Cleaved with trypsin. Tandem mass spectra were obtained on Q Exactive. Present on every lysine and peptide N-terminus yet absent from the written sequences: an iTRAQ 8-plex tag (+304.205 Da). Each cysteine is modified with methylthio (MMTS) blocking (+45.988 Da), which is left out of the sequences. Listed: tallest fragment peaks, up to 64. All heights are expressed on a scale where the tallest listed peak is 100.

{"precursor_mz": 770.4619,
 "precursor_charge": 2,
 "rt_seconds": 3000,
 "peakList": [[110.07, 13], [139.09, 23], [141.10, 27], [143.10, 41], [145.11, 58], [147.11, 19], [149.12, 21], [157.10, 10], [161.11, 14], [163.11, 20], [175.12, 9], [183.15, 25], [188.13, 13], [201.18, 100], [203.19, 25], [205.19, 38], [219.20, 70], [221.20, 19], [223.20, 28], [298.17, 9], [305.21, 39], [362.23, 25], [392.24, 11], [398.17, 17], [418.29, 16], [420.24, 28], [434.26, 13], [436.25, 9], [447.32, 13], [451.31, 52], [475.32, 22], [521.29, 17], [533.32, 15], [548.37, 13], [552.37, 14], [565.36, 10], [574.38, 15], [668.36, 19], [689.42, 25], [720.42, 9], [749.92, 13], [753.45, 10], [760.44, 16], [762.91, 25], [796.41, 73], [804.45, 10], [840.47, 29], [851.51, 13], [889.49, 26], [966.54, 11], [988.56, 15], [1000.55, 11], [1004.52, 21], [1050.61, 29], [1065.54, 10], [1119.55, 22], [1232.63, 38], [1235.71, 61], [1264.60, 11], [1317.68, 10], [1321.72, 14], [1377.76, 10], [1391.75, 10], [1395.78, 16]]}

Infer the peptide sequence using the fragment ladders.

Since the precursor at m/z 770.4619 has charge 2+, its neutral mass is 1538.909 Da.

y ladder, read from the C-terminal end, beginning with water plus a proton (19.018):
y1 451.31: +432.29 = K(+304.21)
y2 552.37: +101.06 = T
y ion 851.51: +299.14 = an unread stretch
y ion 966.54: +115.03 = D
Step from the final y ion to the whole peptide (MH+): 573.38 = a gap consistent with L/I + R, after taking off the terminal +304.21

The b series is read from the N-terminus and starts from a proton (1.007):
b1 362.23: +361.22 = G with the terminal +304.21
b2 475.32: +113.09 = L/I
b3 574.38: +99.06 = V
b4 689.42: +115.04 = D
b5 760.44: +71.02 = A
b6 889.49: +129.05 = E
b7 988.56: +99.07 = V
MH+ minus water minus the last b ion: 533.35 = a gap consistent with K(+304.21) + T

The match is GLVDAEVTK (calculated mass 1538.913 Da). Telling L from I takes more than these masses.

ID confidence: 99%
Interpreted peaks: intact tag at 305.21; b1 at 362.23; a2 at 447.32; y1 at 451.31; b2 at 475.32; y2 at 552.37; b3 at 574.38; b4 at 689.42; b5 at 760.44; y5 at 851.51; b6 at 889.49; y6 at 966.54; b7 at 988.56